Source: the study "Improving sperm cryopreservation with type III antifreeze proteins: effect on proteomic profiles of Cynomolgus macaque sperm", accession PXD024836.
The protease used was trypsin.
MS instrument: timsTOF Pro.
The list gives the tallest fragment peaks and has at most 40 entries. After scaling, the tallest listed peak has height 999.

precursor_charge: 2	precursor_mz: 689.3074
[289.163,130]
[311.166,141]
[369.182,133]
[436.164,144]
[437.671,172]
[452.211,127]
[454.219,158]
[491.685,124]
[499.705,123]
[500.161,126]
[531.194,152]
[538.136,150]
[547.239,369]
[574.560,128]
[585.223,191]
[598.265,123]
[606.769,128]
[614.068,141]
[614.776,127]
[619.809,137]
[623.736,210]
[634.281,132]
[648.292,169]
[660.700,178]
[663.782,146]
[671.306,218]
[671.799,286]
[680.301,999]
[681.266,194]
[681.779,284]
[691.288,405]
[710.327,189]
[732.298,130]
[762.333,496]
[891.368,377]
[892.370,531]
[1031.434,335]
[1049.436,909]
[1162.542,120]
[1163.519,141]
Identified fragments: precursor-H2O^2 at 680.301; y9 at 1049.436; y6 at 762.333; y7 at 891.368; y4 at 547.239; y9-H2O at 1031.434; y7-NH3^2 at 437.671; y5 at 648.292; b3-H2O at 311.166; b4-NH3 at 369.182; y2 at 289.163; y10 at 1162.542
Interpretation: QSIGTENTEENR (99%)
Formula: C53H88N18O25 | Error: -12.0 ppm | Intensity explained: 46% | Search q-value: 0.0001